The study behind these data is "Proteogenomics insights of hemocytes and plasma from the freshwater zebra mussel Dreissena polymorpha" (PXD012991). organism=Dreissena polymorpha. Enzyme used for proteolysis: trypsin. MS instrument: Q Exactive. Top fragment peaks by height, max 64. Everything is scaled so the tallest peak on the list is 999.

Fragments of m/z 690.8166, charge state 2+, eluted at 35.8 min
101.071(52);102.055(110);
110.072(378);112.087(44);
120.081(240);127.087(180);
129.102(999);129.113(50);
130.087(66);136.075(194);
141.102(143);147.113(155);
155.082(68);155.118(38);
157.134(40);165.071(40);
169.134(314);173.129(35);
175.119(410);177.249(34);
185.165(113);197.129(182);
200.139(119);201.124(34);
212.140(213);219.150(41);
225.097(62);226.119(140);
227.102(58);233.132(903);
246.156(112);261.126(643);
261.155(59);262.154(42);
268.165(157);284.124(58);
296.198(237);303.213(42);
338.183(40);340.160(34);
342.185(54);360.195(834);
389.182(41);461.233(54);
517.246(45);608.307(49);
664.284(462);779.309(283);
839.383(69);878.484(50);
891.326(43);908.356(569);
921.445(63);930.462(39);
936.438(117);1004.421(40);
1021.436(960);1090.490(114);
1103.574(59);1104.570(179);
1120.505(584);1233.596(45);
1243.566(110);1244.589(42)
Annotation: 175.119 [y1]; 262.154 [y2]; 664.284 [y5]; 779.309 [y6]; 908.356 [y7]; 1021.436 [y8]; 1120.505 [y9]; 1233.596 [y10]; 261.126 [b2]; 360.195 [b3]; 891.326 [y7-NH3]; 197.129 [b2-CH4SO]; 296.198 [b3-CH4SO]; 342.185 [b3-H2O]; 233.132 [a2]; 101.071 [immonium Q]; 102.055 [immonium E]; 112.087 [immonium R-NH3]; 129.113 [immonium R]
Best candidate: M[Oxidation]LVIEDC[Carbamidomethyl]QNSR (0.99)
Molecular formula: C54H93N17O21S2; Mass error: +0.9 ppm; Share of listed intensity explained: 55%; Cleavages seen: 8 of 10; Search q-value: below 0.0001; Source protein: T-complex protein 1 subunit epsilon (DPMN_078867, A0A9D3YRZ6); Protein positions: 371-381; Order not fixed by the main ion series: C7-N9